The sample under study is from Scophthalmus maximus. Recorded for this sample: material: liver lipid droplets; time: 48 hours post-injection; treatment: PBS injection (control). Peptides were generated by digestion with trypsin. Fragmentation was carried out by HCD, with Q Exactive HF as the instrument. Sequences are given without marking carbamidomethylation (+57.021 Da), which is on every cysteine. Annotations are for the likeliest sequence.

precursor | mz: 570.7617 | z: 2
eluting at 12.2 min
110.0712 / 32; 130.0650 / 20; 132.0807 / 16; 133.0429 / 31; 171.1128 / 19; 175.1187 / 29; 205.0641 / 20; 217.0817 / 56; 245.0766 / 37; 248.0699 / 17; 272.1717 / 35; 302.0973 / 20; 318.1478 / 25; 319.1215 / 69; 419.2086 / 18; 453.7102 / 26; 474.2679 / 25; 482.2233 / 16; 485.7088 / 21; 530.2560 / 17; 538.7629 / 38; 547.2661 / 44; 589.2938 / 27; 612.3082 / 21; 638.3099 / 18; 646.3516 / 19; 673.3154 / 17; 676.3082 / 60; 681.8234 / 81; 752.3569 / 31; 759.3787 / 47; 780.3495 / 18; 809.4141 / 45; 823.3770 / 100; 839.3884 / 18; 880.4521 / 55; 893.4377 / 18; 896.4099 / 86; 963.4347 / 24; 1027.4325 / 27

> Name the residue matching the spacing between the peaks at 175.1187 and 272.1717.
Measured gap 97.0530 versus residue mass 97.0528: a match to proline (P).

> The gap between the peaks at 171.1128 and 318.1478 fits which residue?
The gap comes to 147.0350. The residue that fits is methionine (M) with oxidation, residue mass 147.0354.

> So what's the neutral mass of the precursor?
Take the m/z, subtract 1.00728, multiply what remains by 2, and you get 1139.509 Da.

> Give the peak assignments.
823.3770 y6
676.3082 y5
759.3787 y6-CH4SO
547.2661 y4
538.7629 prec-CH4SO++
272.1717 y2
175.1187 y1
1027.4325 y8
453.7102 y7-CH4SO++
318.1478 b3
963.4347 y8-CH4SO
612.3082 y5-CH4SO
485.7088 y7++
171.1128 b2
419.2086 y3

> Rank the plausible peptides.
{"LGM(ox)FEQM(ox)PR": "confident"}